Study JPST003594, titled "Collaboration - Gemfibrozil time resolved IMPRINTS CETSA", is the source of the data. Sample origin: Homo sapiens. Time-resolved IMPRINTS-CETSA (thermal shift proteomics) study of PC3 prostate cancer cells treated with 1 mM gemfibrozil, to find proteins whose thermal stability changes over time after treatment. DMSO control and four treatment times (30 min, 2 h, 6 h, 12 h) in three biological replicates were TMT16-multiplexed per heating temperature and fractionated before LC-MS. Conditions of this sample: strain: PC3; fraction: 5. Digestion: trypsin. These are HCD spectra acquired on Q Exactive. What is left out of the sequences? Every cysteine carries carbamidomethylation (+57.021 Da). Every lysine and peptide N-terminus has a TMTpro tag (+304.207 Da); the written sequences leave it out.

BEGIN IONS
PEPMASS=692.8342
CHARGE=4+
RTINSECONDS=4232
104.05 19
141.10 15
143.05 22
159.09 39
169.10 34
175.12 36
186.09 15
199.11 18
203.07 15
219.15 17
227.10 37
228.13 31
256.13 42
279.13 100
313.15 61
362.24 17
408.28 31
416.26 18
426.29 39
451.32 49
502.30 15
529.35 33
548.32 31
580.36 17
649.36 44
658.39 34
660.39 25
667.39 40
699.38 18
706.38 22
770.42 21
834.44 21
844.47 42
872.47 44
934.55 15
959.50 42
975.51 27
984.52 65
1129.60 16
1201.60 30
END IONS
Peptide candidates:
#1 GWTGQESLSDSDPEMWELLQR (high, 99%)
Precursor error: -0.3 ppm | Share of listed intensity explained: 33% | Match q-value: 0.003 | From protein: Serine hydroxymethyltransferase, mitochondrial (SHMT2, P34897) | Protein's organism: Homo sapiens
Fragment ions:
* 175.12 = y1+
* 416.26 = y3+
* 529.35 = y4+
* 658.39 = y5+
* 844.47 = y6+
* 975.51 = y7+
* 1201.60 = y9+
* 362.24 = b1+
* 548.32 = b2+
* 649.36 = b3+
* 706.38 = b4+
* 834.44 = b5+
* 104.05 = imm M
* 159.09 = imm W